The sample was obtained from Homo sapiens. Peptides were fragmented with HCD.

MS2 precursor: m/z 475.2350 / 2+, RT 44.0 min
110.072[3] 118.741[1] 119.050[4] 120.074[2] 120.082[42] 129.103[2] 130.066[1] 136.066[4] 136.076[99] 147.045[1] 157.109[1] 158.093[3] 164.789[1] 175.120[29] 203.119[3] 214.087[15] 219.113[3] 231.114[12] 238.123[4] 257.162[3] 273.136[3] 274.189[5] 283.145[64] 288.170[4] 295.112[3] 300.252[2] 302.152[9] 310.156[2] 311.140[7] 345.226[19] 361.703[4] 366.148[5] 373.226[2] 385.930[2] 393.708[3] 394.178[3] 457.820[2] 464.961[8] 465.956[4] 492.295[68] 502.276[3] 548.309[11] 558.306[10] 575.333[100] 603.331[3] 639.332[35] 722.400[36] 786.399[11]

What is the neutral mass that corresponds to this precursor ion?
It is 948.455 Da, since (m/z − 1.00728) × 2 gives that value.

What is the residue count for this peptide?
Its length is 7 residues.

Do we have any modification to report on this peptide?
Yes - oxidation on M3.

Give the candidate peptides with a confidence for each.
YFM[+15.9949]FAVR (firm)

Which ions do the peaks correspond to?
120.082 [imm F] | 136.076 [imm Y] | 157.109 [y1-H2O+] | 158.093 [y1-NH3+] | 175.120 [y1+] | 219.113 [internal FA] | 257.162 [y2-NH3+] | 274.189 [y2+] | 283.145 [a2+] | 295.112 [internal FM[+15.9949]] | 311.140 [b2+] | 345.226 [y3+] | 361.703 [y6-CH4SO++] | 366.148 [internal M[+15.9949]FA] | 393.708 [y6++] | 394.178 [b3-CH4SO+] | 492.295 [y4+] | 575.333 [y5-CH4SO+] | 639.332 [y5+] | 722.400 [y6-CH4SO+] | 786.399 [y6+]

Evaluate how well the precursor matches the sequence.
Calculation gives m/z 475.2337, hence an error of +2.8 ppm.

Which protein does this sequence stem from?
Opioid growth factor receptor (OGFR, Q9NZT2), residues 256 to 262.